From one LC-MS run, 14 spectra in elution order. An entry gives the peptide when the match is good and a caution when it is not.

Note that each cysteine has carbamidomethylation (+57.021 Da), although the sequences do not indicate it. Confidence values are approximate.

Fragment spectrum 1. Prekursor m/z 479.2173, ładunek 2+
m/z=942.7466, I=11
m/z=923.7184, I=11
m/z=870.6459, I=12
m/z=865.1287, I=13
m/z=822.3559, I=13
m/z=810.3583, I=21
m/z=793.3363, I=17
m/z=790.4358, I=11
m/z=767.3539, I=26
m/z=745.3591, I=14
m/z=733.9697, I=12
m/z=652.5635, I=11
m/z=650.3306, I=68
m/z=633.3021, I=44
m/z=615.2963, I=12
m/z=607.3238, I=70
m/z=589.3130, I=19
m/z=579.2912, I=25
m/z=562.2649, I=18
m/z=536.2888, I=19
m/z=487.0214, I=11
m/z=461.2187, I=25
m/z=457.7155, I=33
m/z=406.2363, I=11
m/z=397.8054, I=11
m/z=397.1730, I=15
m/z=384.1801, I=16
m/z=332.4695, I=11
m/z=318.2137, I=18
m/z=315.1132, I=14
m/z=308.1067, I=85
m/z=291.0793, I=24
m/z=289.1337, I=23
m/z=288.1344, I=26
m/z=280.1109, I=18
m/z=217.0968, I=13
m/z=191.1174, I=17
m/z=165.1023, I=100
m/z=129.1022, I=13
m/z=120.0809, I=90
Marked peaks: 318.2137 = y2 +K[+43.0058]K; 579.2912 = y4 +TC; 650.3306 = y5 +A; 810.3583 = y6 +C; 308.1067 = b2 +FC; 129.1022 = y1-H2O; 461.2187 = y3-NH3; 562.2649 = y4-NH3; 633.3021 = y5-NH3; 793.3363 = y6-NH3; 397.1730 = y6-NH3++; 280.1109 = a2; 120.0809 = immonium F
Candidate peptides:
#1 FCATCK[+43.0058]K (low, 60%)
#2 FCATCKK[+43.0058] (very low, 30%)
The doubt is over which residue is modified.

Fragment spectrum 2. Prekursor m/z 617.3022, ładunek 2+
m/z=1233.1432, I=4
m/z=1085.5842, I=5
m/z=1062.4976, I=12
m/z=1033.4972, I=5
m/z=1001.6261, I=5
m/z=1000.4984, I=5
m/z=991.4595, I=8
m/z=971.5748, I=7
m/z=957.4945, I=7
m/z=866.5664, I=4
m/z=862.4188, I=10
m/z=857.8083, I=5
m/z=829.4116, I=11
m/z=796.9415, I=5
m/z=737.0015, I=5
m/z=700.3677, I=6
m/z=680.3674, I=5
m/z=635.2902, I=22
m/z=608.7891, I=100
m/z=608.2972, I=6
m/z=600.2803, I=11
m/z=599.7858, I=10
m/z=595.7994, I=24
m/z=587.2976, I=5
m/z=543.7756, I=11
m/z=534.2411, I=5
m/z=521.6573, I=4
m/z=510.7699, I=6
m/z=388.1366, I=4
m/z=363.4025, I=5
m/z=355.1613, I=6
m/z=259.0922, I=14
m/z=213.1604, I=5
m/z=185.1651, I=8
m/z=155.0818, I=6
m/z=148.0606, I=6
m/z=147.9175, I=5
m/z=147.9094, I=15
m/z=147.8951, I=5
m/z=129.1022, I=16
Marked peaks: 148.0606 = y1 +E; 534.2411 = y4 +KEE; 635.2902 = y5 +T; 862.4188 = y7 +NI; 991.4595 = y8 +E; 1062.4976 = y9 +A; 700.3677 = b6; 957.4945 = b8 +KE; 543.7756 = b9++ +E; 259.0922 = y2-H2O; 388.1366 = y3-H2O; 355.1613 = b3-NH3; 608.2972 = precursor-H2O++; 608.7891 = precursor-NH3++
Candidate peptides:
#1 [+43.0058]-KAENITKEEE (fairly high, 85%)
Bond coverage: 7 of 9 | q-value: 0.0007

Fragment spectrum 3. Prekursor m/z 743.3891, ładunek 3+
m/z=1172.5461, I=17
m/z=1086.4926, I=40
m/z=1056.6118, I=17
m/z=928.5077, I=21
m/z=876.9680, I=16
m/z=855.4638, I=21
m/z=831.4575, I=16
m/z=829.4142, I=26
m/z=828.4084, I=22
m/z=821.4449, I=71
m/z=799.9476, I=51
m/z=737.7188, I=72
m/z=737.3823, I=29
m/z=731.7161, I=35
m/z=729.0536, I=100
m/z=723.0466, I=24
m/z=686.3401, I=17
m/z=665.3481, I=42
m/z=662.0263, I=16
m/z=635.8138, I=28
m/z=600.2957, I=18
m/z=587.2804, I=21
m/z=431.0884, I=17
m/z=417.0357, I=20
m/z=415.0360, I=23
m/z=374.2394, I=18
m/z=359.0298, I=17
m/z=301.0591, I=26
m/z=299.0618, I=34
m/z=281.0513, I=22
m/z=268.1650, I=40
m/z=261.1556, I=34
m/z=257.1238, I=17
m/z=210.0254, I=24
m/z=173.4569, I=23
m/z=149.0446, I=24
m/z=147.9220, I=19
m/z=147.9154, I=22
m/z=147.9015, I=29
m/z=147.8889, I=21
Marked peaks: -
Candidate peptides: no reliable match

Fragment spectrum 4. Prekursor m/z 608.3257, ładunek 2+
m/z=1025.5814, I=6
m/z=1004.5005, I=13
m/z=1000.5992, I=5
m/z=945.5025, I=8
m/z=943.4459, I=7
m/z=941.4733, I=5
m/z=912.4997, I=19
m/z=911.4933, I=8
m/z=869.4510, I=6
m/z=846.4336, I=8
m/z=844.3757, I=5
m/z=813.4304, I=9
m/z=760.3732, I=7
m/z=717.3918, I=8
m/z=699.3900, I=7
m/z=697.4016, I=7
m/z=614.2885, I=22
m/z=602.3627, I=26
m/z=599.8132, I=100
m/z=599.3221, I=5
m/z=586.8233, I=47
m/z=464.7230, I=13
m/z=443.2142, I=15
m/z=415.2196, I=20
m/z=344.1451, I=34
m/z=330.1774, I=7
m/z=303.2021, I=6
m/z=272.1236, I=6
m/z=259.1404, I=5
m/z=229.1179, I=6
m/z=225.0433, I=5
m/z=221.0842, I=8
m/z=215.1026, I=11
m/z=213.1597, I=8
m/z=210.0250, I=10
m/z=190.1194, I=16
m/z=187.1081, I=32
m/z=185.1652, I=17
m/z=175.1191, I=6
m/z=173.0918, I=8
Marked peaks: 175.1191 = y1 +R; 602.3627 = y6; 717.3918 = y7 +D; 846.4336 = y8 +E; 945.5025 = y9 +V; 614.2885 = b5; 869.4510 = b8 +ALA; 259.1404 = y2-NH3; 330.1774 = y3-NH3; 599.3221 = precursor-H2O++; 599.8132 = precursor-NH3++; 344.1451 = int VED
Candidate peptides:
#1 [+43.0058]-ARVEDALAATR (medium, 80%)

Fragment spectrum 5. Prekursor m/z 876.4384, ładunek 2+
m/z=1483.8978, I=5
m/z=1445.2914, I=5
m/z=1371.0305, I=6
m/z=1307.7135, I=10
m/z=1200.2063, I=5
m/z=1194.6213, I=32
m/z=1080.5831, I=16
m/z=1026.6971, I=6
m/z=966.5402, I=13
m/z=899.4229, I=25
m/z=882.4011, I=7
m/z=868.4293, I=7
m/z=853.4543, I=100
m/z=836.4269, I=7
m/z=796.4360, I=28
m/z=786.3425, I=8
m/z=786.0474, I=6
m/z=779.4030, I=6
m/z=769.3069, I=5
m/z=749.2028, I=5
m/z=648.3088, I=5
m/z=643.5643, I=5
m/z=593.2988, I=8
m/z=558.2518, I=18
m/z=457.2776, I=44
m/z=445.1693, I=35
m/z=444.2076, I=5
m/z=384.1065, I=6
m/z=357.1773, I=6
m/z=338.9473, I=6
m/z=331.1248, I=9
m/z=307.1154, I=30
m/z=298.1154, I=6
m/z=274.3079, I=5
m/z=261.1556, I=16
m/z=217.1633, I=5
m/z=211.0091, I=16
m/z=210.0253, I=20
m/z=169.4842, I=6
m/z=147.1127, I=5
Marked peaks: 147.1127 = y1 +K; 261.1556 = y2 +N; 457.2776 = y4 +PV; 796.4360 = y7 +PNQ; 853.4543 = y8 +G; 966.5402 = y9 +I; 1080.5831 = y10 +N; 1194.6213 = y11 +N; 1307.7135 = y12 +I; 445.1693 = b4; 558.2518 = b5 +I; 786.3425 = b7 +NN; 899.4229 = b8 +I; 779.4030 = y7-NH3; 836.4269 = y8-NH3; 298.1154 = b3-H2O; 769.3069 = b7-NH3; 882.4011 = b8-NH3; 331.1248 = int SNE; 357.1773 = int NEI; 444.2076 = int SNEI
Candidate peptides:
#1 [+43.0058]-ASNEINNIGPNQPVNK (medium, 70%)

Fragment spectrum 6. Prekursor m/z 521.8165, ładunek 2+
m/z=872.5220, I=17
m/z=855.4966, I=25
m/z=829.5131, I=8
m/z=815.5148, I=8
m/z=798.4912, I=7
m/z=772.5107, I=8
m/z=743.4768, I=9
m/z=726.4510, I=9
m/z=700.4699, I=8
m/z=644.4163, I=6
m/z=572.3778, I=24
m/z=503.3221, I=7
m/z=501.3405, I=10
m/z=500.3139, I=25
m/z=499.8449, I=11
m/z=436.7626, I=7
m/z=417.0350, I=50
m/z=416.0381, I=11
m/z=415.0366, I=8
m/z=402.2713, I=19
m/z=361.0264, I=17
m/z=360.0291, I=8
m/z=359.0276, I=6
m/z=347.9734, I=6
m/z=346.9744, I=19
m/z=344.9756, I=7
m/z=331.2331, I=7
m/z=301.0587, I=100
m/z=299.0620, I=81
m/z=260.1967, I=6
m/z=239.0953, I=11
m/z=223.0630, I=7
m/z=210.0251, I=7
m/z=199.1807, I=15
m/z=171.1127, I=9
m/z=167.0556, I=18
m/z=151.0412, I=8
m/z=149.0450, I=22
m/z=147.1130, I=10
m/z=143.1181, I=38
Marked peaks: 147.1130 = y1 +K; 260.1967 = y2 +L; 331.2331 = y3 +A; 402.2713 = y4 +A; 501.3405 = y5 +V; 572.3778 = y6 +A; 743.4768 = y7 +K[+43.0058]; 872.5220 = y8 +E; 436.7626 = y8++; 171.1127 = b2 +GI; 726.4510 = y7-NH3; 855.4966 = y8-NH3; 143.1181 = a2
Candidate peptides:
#1 GIEK[+43.0058]AVAALK (fairly high, 90%)
Bond coverage: 8 of 9 | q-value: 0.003

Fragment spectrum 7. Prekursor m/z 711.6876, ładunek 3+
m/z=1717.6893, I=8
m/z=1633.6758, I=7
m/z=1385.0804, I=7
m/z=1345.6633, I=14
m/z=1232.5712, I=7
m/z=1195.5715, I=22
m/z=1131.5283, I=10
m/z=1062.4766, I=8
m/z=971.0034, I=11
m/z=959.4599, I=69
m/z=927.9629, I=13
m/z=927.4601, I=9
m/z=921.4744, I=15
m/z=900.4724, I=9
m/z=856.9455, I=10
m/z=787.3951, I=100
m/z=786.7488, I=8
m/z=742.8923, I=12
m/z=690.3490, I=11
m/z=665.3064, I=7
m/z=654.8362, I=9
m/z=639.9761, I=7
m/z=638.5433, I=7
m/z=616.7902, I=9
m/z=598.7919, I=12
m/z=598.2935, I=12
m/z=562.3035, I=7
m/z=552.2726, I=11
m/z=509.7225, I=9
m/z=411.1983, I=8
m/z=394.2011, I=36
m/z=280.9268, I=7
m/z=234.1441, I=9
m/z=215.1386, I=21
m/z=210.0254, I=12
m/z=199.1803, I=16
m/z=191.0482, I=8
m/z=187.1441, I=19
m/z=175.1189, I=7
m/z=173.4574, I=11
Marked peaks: 175.1189 = y1 +R; 690.3490 = y6; 787.3951 = y7 +P; 394.2011 = y7++; 900.4724 = y8 +L; 959.4599 = y17++; 639.9761 = y17+++; 215.1386 = b2 +IT; 927.4601 = b8; 1232.5712 = b11 +M[+15.9949]TG; 616.7902 = b11++; 1345.6633 = b12 +L; 187.1441 = a2
Candidate peptides:
#1 ITPDRLACM[+15.9949]TGLPEGEISR via the M+1 peak (fairly high, 90%)
Bond coverage: 6 of 18 | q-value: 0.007

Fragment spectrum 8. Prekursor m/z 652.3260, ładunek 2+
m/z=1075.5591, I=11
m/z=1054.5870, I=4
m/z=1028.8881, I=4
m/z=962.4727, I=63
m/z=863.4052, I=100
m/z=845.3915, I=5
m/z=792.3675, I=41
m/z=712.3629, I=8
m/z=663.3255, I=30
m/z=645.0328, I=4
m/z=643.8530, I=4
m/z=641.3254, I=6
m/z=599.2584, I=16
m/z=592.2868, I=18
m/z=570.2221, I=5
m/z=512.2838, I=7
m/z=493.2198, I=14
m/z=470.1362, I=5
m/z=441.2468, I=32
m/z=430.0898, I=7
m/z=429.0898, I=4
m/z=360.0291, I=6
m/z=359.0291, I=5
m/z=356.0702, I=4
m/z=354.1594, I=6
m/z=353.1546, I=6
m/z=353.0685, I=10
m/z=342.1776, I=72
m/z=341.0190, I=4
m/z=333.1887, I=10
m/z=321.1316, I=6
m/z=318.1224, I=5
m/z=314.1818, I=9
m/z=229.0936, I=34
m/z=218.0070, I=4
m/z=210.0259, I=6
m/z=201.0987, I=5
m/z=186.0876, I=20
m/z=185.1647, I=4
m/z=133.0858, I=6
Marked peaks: 333.1887 = y3 +SAR; 493.2198 = y4 +C; 592.2868 = y5 +V; 663.3255 = y6 +A; 792.3675 = y7 +E; 863.4052 = y8 +A; 962.4727 = y9 +V; 1075.5591 = y10 +I; 229.0936 = b2 +[+43.0058]-GQ; 342.1776 = b3 +I; 441.2468 = b4 +V; 512.2838 = b5 +A; 641.3254 = b6 +E; 712.3629 = b7 +A; 845.3915 = y8-H2O; 201.0987 = a2; 314.1818 = a3
Candidate peptides:
#1 [+43.0058]-GQIVAEAVCSAR (fairly high, 90%)
Bond coverage: 8 of 11 | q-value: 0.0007

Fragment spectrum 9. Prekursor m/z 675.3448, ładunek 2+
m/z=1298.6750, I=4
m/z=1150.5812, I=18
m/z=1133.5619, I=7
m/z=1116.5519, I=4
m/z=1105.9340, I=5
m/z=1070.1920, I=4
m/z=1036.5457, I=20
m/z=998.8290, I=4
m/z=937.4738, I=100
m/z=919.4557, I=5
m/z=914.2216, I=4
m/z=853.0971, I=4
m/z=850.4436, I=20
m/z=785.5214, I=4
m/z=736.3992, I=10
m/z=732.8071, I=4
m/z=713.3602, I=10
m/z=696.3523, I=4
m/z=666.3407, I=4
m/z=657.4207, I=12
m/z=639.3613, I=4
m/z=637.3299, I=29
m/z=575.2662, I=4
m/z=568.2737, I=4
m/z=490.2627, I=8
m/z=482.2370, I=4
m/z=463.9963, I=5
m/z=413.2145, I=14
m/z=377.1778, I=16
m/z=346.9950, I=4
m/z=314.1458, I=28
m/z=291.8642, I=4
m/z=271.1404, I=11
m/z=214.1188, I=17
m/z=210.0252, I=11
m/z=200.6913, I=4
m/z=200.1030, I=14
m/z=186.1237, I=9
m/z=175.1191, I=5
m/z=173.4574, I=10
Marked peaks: 175.1191 = y1 +R; 377.1778 = y3 +SD; 490.2627 = y4 +I; 637.3299 = y5 +F; 736.3992 = y6 +V; 850.4436 = y7 +N; 937.4738 = y8 +S; 1036.5457 = y9 +V; 1150.5812 = y10 +N; 200.1030 = b2 +[+43.0058]-GV; 314.1458 = b3 +N; 413.2145 = b4 +V; 713.3602 = b7 +SNV; 919.4557 = y8-H2O; 1133.5619 = y10-NH3; 482.2370 = b5-H2O; 666.3407 = precursor-H2O++; 186.1237 = int VN-CO; 214.1188 = int VN
Candidate peptides:
#1 [+43.0058]-GVNVSNVFISDR (fairly high, 85%)
Bond coverage: 9 of 11 | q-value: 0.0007

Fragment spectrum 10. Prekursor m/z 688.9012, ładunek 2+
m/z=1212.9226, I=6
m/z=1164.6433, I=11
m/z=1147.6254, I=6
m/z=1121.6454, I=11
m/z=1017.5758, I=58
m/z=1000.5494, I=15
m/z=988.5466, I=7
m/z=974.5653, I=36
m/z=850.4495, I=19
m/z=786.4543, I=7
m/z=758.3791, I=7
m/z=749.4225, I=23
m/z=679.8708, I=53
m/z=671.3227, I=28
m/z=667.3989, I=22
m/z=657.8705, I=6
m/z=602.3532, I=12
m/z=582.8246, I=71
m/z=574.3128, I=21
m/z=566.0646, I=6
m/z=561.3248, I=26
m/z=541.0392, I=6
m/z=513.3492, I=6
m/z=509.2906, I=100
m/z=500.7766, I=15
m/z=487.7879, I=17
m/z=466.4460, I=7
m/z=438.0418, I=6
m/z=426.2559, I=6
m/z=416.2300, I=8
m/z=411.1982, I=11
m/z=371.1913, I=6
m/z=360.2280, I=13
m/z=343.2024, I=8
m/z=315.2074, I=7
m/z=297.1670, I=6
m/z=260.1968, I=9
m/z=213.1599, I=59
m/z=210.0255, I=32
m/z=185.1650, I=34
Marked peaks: 260.1968 = y2 +LK; 602.3532 = y6; 749.4225 = y7 +F; 1017.5758 = y9 +PK[+43.0058]; 509.2906 = y9++; 1164.6433 = y10 +F; 582.8246 = y10++; 213.1599 = b2 +VL; 360.2280 = b3 +F; 1000.5494 = y9-NH3; 500.7766 = y9-NH3++; 1147.6254 = y10-NH3; 574.3128 = y10-NH3++; 185.1650 = a2; 416.2300 = int FPK[+43.0058]
Candidate peptides:
#1 VLFPK[+43.0058]FGGVELK (fairly high, 90%)
Bond coverage: 5 of 11 | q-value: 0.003

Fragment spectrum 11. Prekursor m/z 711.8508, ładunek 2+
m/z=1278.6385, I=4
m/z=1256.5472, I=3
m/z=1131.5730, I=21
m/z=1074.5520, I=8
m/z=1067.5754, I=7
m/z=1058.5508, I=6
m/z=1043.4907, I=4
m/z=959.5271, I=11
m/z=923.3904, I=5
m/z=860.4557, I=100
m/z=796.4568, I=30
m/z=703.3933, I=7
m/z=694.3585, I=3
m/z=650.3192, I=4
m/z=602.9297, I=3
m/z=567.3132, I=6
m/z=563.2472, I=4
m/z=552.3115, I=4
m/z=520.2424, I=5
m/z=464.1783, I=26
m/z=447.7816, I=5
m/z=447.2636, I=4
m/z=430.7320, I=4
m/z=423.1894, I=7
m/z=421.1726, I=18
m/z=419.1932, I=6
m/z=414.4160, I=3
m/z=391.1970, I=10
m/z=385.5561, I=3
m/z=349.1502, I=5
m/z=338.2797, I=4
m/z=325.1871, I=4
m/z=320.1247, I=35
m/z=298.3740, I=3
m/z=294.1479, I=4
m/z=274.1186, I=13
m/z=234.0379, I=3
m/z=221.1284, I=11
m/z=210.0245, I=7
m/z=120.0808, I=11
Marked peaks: 294.1479 = y2 +M[+15.9949]K; 423.1894 = y3 +E; 650.3192 = y5 +NL; 860.4557 = y7 +PL; 430.7320 = y7++; 959.5271 = y8 +V; 1074.5520 = y9 +D; 1131.5730 = y10 +G; 1278.6385 = y11 +F; 349.1502 = b3 +[+43.0058]-TFG; 464.1783 = b4 +D; 563.2472 = b5 +V; 796.4568 = y7-CH4SO; 1067.5754 = y10-CH4SO; 274.1186 = b2-H2O; 320.1247 = int FGD; 325.1871 = int PLN; 419.1932 = int FGDV; 567.3132 = int PLNLE; 120.0808 = immonium F
Candidate peptides:
#1 [+43.0058]-TFGDVPLNLEM[+15.9949]K (fairly high, 90%)
Bond coverage: 8 of 11 | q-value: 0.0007

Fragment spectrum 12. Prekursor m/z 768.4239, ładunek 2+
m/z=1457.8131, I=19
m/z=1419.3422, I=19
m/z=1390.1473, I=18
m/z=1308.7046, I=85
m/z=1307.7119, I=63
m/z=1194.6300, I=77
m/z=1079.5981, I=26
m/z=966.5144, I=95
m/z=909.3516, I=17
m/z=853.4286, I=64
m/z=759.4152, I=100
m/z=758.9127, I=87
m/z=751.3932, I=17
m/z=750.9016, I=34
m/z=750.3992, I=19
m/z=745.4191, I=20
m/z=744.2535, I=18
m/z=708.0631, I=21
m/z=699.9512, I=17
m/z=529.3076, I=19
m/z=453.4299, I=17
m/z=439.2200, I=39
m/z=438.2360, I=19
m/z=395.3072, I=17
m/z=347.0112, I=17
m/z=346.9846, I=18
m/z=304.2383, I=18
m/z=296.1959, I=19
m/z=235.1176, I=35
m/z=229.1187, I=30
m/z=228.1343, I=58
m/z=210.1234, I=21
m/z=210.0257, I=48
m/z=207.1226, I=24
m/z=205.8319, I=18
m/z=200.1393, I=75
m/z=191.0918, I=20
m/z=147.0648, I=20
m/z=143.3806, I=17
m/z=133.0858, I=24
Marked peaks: 853.4286 = y7; 966.5144 = y8 +L; 1079.5981 = y9 +I; 1194.6300 = y10 +D; 1307.7119 = y11 +I; 228.1343 = b2 +QV; 210.1234 = b2-H2O; 438.2360 = b4-H2O; 439.2200 = b4-NH3; 200.1393 = a2; 758.9127 = precursor-H2O++; 759.4152 = precursor-NH3++; 229.1187 = int ID; 1308.7046 = y11 isotope
Candidate peptides:
#1 QVIDILSEYDLVK via the M+1 peak (fairly high, 90%)
Bond coverage: 5 of 12 | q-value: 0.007

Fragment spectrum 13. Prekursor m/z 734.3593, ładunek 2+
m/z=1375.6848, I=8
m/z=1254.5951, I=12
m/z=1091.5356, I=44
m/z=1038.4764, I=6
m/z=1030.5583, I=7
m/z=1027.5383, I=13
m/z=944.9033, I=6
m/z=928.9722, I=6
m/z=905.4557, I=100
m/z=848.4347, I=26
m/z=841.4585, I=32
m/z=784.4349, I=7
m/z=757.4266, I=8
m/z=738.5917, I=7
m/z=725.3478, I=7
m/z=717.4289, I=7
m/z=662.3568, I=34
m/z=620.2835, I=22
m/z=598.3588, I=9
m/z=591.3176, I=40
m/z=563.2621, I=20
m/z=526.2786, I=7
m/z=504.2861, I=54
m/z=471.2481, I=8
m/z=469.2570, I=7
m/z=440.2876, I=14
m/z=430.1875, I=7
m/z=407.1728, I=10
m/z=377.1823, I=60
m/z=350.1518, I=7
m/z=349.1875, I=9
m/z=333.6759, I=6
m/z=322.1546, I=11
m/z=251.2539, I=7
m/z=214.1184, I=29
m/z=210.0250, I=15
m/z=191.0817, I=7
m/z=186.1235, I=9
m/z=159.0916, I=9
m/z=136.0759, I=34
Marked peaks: 504.2861 = y4; 591.3176 = y5 +S; 662.3568 = y6 +A; 848.4347 = y7 +W; 905.4557 = y8 +G; 1091.5356 = y9 +W; 1254.5951 = y10 +Y; 214.1184 = b2 +[+43.0058]-GI; 377.1823 = b3 +Y; 563.2621 = b4 +W; 620.2835 = b5 +G; 440.2876 = y4-CH4SO; 598.3588 = y6-CH4SO; 784.4349 = y7-CH4SO; 841.4585 = y8-CH4SO; 1027.5383 = y9-CH4SO; 186.1235 = a2; 349.1875 = a3; 725.3478 = precursor-H2O++; 322.1546 = int YW-CO; 350.1518 = int YW; 407.1728 = int YWG; 430.1875 = int WGW; 136.0759 = immonium Y; 159.0916 = immonium W
Candidate peptides:
#1 [+43.0058]-GIYWGWASPM[+15.9949]IK (fairly high, 90%)
Bond coverage: 7 of 11 | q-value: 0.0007

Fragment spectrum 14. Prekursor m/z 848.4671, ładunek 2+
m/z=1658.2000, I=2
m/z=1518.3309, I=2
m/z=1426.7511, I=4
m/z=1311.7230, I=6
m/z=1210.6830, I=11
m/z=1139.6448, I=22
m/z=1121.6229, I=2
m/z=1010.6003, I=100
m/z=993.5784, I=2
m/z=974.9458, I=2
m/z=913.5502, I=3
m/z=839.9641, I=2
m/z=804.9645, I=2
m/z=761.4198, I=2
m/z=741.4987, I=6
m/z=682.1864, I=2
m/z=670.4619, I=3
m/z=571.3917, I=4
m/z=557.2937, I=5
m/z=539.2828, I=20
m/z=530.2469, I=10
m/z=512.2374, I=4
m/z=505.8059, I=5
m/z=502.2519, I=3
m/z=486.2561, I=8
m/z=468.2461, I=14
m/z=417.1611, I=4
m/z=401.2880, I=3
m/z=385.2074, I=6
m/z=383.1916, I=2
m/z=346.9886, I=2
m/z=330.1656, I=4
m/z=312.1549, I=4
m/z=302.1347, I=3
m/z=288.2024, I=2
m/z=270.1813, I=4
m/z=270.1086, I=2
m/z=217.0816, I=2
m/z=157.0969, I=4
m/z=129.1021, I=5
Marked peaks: 288.2024 = y2 +LR; 401.2880 = y3 +L; 571.3917 = y5 +GL; 670.4619 = y6 +V; 741.4987 = y7 +A; 913.5502 = y9 +GD; 1010.6003 = y10 +P; 505.8059 = y10++; 1139.6448 = y11 +E; 1210.6830 = y12 +A; 1311.7230 = y13 +T; 1426.7511 = y14 +D; 157.0969 = b1 +[+43.0058]-I; 270.1813 = b2 +L; 385.2074 = b3 +D; 486.2561 = b4 +T; 557.2937 = b5 +A; 993.5784 = y10-NH3; 1121.6229 = y11-H2O; 761.4198 = y15-H2O++; 468.2461 = b4-H2O; 539.2828 = b5-H2O; 129.1021 = a1; 839.9641 = precursor-NH3++; 217.0816 = int DT; 270.1086 = int PGD; 302.1347 = int TAE; 312.1549 = int LDT-H2O; 330.1656 = int LDT; 417.1611 = int DTAE
Candidate peptides:
#1 [+43.0058]-ILDTAEPGDAVGLLLR (fairly high, 90%)
Bond coverage: 12 of 15 | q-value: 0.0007

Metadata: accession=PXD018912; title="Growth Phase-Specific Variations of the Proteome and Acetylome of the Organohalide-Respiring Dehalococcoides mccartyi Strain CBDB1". The sample was taken from Dehalococcoides mccartyi CBDB1. The study examines how the proteome and the lysine acetylome of the organohalide-respiring bacterium Dehalococcoides mccartyi strain CBDB1 change across growth phases when it grows on 1,2,3-trichlorobenzene. Triplicate cultures were harvested in exponential and stationary phase. A second experiment also covered the inoculum and a control culture without electron acceptor, alongside transcript quantification of reductive dehalogenase genes. The sample: strain: CBDB1; material: cells; medium: carbonate-buffered synthetic medium with acetate, hydrogen and 1,2,3-trichlorobenzene. Proteins were subjected to digestion with trypsin.